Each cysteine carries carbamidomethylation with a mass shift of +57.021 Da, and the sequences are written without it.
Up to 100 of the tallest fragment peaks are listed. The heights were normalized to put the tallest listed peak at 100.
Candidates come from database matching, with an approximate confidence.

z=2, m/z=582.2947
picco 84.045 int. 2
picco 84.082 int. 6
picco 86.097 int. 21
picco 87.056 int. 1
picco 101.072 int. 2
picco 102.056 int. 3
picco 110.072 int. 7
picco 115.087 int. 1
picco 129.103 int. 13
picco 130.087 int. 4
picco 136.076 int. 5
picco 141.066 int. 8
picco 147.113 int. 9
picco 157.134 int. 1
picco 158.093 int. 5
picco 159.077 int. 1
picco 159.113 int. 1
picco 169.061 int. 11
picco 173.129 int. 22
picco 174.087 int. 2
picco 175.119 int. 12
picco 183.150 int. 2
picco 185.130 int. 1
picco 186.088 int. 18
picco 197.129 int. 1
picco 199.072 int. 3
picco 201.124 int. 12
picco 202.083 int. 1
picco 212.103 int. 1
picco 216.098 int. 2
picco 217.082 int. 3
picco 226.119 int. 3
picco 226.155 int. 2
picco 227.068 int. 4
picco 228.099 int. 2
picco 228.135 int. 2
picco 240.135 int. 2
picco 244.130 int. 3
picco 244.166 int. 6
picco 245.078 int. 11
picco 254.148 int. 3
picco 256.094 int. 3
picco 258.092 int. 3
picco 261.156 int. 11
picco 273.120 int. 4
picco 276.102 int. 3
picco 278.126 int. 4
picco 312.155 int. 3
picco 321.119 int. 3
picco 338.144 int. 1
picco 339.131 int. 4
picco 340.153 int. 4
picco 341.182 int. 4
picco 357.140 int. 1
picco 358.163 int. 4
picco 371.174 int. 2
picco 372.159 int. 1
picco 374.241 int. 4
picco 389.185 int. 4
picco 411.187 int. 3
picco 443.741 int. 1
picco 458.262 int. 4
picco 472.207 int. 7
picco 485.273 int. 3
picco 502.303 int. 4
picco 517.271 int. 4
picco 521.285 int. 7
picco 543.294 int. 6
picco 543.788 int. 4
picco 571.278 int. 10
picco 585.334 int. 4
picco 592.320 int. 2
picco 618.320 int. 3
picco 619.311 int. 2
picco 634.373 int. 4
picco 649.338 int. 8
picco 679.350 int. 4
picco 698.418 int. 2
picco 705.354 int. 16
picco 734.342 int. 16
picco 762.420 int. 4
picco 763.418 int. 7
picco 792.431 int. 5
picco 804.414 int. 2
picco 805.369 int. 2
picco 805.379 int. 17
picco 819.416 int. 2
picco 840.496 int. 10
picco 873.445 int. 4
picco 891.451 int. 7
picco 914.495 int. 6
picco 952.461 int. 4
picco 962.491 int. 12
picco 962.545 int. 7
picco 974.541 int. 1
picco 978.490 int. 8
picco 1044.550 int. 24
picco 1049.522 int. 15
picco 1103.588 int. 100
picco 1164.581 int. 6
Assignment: ANST[Formyl]IM[Oxidation]QLNK (good, 90%)
Chemical formula: C47H82N14O18S; Explained intensity: 26%; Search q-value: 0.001; Protein: Pyruvate carboxylase (SMACR_05967, A0A8S8ZUM7); Location: 31-40; Observed mass: 1162.575 Da
Fragment assignments:
y(1): 147.113
y(2): 261.156
y(3): 374.241
y(4): 502.303
y(5): 649.338
y(6): 762.420
y(8): 978.490
b(2): 186.088
b(3): 273.120
y(1)-H2O: 129.103
y(1)-NH3: 130.087
y(2)-NH3: 244.130
y(4)-NH3: 485.273
y(5)-CH4SO: 585.334
y(6)-CH4SO: 698.418
y(7)-H2O: 873.445
y(8)-CH4SO: 914.495
b(2)-NH3: 169.061
b(3)-NH3: 256.094
a(2): 158.093
internal IM[Oxidation]Q: 389.185
imm(Q-NH3): 84.045
imm(K-NH3): 84.082
imm(L/I): 86.097
imm(N): 87.056
imm(Q): 101.072

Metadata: The sample under study is from Sordaria macrospora. Recorded for this sample: material: mycelium; medium: Sordaria Westergaard's medium with 50 nM biotin and 40 mg/L arginine; time: 4 days growth; treatment: biotin boost 10 µM, 30 min; extract: biotin affinity purification (Strep-Tactin). The proteins underwent trypsin digestion. The data come from Q Exactive HF. Charge deconvolution was applied to those fragments whose charge was readable.